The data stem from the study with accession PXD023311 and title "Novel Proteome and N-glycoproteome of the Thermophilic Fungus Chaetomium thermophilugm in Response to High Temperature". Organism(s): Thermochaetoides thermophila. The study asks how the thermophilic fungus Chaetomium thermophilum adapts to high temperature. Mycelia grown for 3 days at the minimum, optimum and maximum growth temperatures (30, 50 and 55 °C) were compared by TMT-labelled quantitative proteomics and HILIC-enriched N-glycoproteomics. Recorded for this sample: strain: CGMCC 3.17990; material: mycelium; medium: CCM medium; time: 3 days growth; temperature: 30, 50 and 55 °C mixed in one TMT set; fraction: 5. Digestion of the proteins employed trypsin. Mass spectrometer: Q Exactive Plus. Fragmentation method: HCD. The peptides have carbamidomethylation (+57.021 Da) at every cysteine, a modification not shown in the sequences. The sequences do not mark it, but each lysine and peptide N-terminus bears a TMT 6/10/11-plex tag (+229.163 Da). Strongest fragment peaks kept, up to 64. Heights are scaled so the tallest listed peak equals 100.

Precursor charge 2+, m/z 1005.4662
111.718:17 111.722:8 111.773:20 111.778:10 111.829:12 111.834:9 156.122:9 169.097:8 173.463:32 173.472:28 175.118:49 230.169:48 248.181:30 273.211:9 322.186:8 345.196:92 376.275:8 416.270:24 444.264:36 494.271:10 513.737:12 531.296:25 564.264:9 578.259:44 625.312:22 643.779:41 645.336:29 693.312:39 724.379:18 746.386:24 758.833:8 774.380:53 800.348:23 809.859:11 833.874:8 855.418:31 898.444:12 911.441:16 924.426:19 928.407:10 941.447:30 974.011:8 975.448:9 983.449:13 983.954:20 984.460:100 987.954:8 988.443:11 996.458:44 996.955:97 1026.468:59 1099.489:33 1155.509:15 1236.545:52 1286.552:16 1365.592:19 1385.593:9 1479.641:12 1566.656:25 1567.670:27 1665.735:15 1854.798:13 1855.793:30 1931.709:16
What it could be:
1. DVSNEHDEMVMTAFR, probability 99%
Formula: C81[13C]4H133N22[15N]O29S2
Calculated monoisotopic mass: 2008.9186 Da
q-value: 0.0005
Protein match: NAD-specific glutamate dehydrogenase (CTHT_0027020, G0S6V6)
Protein positions: 527-541
Organism: Chaetomium thermophilum
Neutral mass: 2008.918 Da
Order not shown by the fragments: T12-A13
Peaks accounted for:
111.718 17 ?
111.722 8 ?
111.773 20 ?
111.778 10 ?
111.829 12 ?
111.834 9 ?
156.122 9 ?
169.097 8 ?
173.463 32 ?
173.472 28 ?
175.118 49 y1+
230.169 48 intact tag
248.181 30 ?
273.211 9 ?
322.186 8 y2+
345.196 92 b1+
376.275 8 ?
416.270 24 a2+
444.264 36 b2+
494.271 10 y4+
513.737 12 b7++
531.296 25 b3+
564.264 9 ?
578.259 44 b8++
625.312 22 y5+
643.779 41 b9++
645.336 29 b4+
693.312 39 b10++
724.379 18 y6+
746.386 24 a5+
758.833 8 b11++
774.380 53 b5+
800.348 23 b12-H2O++
809.859 11 ?
833.874 8 ?
855.418 31 y7+
898.444 12 ?
911.441 16 b6+
924.426 19 ?
928.407 10 ?
941.447 30 ?
974.011 8 ?
975.448 9 ?
983.449 13 ?
983.954 20 ?
984.460 100 y8+
987.954 8 ?
988.443 11 ?
996.458 44 precursor-H2O++
996.955 97 precursor-NH3++
1026.468 59 b7+
1099.489 33 y9+
1155.509 15 b8+
1236.545 52 y10+
1286.552 16 b9+
1365.592 19 y11+
1385.593 9 ?
1479.641 12 y12+
1566.656 25 y13+
1567.670 27 y13+ iso1
1665.735 15 y14+
1854.798 13 ?
1855.793 30 ?
1931.709 16 ?